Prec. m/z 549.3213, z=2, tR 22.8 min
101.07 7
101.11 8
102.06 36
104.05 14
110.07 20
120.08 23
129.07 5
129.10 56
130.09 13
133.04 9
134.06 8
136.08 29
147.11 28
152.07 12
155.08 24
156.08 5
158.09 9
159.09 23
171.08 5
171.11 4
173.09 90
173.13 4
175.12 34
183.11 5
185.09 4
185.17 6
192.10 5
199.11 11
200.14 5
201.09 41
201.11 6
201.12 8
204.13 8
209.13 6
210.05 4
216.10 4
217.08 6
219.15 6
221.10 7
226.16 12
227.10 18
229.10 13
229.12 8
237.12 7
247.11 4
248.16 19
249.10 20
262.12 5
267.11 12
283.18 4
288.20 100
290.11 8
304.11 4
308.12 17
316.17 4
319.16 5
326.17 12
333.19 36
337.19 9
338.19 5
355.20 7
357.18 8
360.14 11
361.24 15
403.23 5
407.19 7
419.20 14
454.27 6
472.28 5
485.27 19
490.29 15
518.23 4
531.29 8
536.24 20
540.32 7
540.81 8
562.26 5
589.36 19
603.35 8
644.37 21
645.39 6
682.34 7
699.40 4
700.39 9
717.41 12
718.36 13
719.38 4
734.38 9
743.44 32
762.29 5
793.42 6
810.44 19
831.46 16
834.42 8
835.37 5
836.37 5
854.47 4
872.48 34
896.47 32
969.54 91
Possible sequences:
1. KPEVLQDLR - 99%
Modified residues: none; Chemical formula: C48H84N14O15; Calculated mass: 1096.6241 Da; Error: +3.6 ppm; Protein match: Neurocalcin homolog isoform X2 (LOC116305731, A0A6P8J169); Neutral mass: 1096.628 Da; Cleavage: one end was not made by the enzyme; Order not shown by the fragments: none
Annotation: 175.12 [y1], 288.20 [y2], 403.23 [y3], 531.29 [y4], 644.37 [y5], 743.44 [y6], 872.48 [y7], 969.54 [y8], 485.27 [y8 2+], 226.16 [b2], 355.20 [b3], 454.27 [b4], 810.44 [b7], 158.09 [y1-NH3], 854.47 [y7-H2O], 209.13 [b2-NH3], 337.19 [b3-H2O], 793.42 [b7-NH3], 101.11 [a1], 540.32 [p-H2O 2+], 540.81 [p-NH3 2+], 326.17 [int(PEV)], 357.18 [int(LQD)], 682.34 [int(PEVLQD)], 101.07 [immonium Q], 102.06 [immonium E]

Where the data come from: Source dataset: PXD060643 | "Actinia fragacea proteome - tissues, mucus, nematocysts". The analysed material came from Actinia fragacea. Conditions of this sample: extract: SDT buffer protein extract, trypsin digest. Digestion: trypsin. Instrument: Q Exactive HF (fragmentation by HCD).